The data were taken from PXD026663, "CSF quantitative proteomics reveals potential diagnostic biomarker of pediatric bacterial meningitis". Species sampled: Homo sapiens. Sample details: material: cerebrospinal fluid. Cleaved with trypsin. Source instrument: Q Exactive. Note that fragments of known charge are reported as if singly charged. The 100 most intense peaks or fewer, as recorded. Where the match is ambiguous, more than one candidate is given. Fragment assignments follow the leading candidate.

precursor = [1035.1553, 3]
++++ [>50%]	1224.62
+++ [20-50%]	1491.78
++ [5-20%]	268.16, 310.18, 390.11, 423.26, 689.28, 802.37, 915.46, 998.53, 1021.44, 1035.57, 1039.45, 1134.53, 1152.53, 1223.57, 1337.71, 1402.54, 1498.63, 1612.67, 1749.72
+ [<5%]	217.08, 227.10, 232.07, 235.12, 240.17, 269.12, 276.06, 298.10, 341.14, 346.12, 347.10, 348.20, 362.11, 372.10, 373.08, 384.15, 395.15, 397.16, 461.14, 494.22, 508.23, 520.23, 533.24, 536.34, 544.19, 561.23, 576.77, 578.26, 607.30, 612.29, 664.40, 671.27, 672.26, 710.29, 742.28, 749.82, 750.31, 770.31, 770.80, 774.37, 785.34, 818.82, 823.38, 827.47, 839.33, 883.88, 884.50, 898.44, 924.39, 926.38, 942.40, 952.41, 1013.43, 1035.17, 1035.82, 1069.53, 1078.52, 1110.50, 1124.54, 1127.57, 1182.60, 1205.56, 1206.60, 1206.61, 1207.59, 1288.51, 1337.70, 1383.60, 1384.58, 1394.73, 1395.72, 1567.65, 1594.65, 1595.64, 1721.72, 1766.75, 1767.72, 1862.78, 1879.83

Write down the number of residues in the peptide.
27 residues long.

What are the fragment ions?
310.18: y2 +YK | 423.26: y3 +L | 536.34: y4 +I | 664.40: y5 +Q | 827.47: y6 +Y | 998.53: y8 +NG | 1127.57: y9 +E | 1224.62: y10 +P | 1337.71: y11 +L | 1394.73: y12 +G | 1491.78: y13 +P | 1205.56: y21²⁺ | 348.20: b3 +LPH | 508.23: b4 +C[+57.0215] | 607.30: b5 +V | 823.38: b7 +SE | 952.41: b8 +E | 1039.45: b9 +S | 520.23: b9²⁺ | 1152.53: b10 +L | 576.77: b10²⁺ | 1223.57: b11 +A | 612.29: b11²⁺ | 1383.60: b12 +C[+57.0215] | 1498.63: b13 +D | 749.82: b13²⁺ | 1612.67: b14 +N | 1766.75: b16 +PG | 883.88: b16²⁺ | 1879.83: b17 +L | 1206.61: y10-H2O | 1207.59: y10-NH3 | 1021.44: b9-H2O | 1134.53: b10-H2O | 1594.65: b14-H2O | 1595.64: b14-NH3 | 1749.72: b16-NH3 | 1124.54: a10 | 217.08: SE internal | 227.10: PE internal | 232.07: AC[+57.0215] internal | 235.12: PH internal | 268.16: PGL internal | 269.12: NPG internal | 276.06: C[+57.0215]D internal | 298.10: HC[+57.0215] internal | 341.14: PEN internal | 346.12: SEE internal | 347.10: AC[+57.0215]D internal | 384.15: DNPG internal | 390.11: C[+57.0215]DN internal | 395.15: PHC[+57.0215] internal | 397.16: HC[+57.0215]V internal | 461.14: AC[+57.0215]DN internal | 494.22: PHC[+57.0215]V internal | 561.23: PENGY internal | 689.28: PENGYQ internal | 710.29: PHC[+57.0215]VSE internal

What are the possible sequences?
LPHC[+57.0215]VSEESLAC[+57.0215]DNPGLPENGYQILYK [0.99]

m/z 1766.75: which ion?
m/z 1766.75: b16, the first 16 residues (LPHCVSEESLACDNPG), charge 1+.

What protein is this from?
Seizure 6-like protein (SEZ6L, Q9BYH1), residues 862 to 888.